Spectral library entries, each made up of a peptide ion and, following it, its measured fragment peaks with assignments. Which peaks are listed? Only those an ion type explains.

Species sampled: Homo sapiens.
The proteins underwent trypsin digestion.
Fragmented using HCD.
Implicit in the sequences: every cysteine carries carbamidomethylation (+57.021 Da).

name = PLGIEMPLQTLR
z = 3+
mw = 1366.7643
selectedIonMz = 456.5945
Mass, Int., assignment
143.118, 9, internal-LG-28
158.092, 6, y_1-17
171.113, 7, internal-LG
175.119, 28, y_1
183.149, 51, a_2
211.144, 24, b_2
250.152, 6, b_3-18
268.165, 29, b_3
271.175, 5, y_2-17
288.202, 8, y_2
300.154, 4, internal-GIE
339.202, 6, internal-PLQ
353.254, 23, a_4
364.226, 12, y_6^2+
381.249, 19, b_4
389.250, 32, y_3
482.297, 13, a_5
492.282, 5, b_5-18
499.301, 24, y_4-18
500.286, 21, y_4-17
510.294, 43, b_5
517.309, 100, y_4
612.381, 4, y_5-18
613.338, 6, a_6
630.392, 35, y_5
641.332, 46, b_6
709.428, 5, y_6-18
727.445, 45, y_6
//
Match confidence: very strong

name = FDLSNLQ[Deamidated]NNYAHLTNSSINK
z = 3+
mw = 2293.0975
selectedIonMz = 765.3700
Mass, Int., assignment
110.072, 10, imm. H
120.081, 100, imm. F
129.102, 30, y_1-18
136.075, 12, imm. Y
147.112, 12, y_1
201.123, 23, internal-LS
202.082, 9, internal-SN
235.107, 43, a_2
261.155, 44, y_2
263.101, 73, b_2
315.165, 12, internal-LSN
357.175, 8, internal-NLQ[Deamidated]
392.157, 10, internal-NNY
445.206, 10, b_4-18
548.301, 10, y_5
662.342, 11, y_6
681.340, 14, y_12^2+
738.360, 29, y_13^2+
763.388, 54, y_7
793.877, 30, y_14-18^2+
802.885, 12, y_14^2+
876.475, 37, y_8
916.443, 11, y_16^2+
959.959, 47, y_17^2+
1013.524, 47, y_9
1084.563, 44, y_10
//
Match confidence: strong
Other candidates: FDLSNLQN[Deamidated]NYAHLTNSSINK, very weak

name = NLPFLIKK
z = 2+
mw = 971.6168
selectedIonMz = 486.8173
Mass, Int., assignment
129.103, 11, y_1-18
130.087, 5, y_1-17
147.113, 10, y_1
200.140, 100, a_2
217.134, 7, internal-PF-28
228.135, 17, b_2
245.129, 11, internal-PF
275.208, 8, y_2
358.214, 25, internal-LPF
373.253, 27, y_6^2+
388.293, 6, y_3
471.298, 12, internal-LPFL
501.377, 7, y_4
599.389, 7, internal-PFLIK
648.449, 7, y_5
745.499, 93, y_6
//
Match confidence: very strong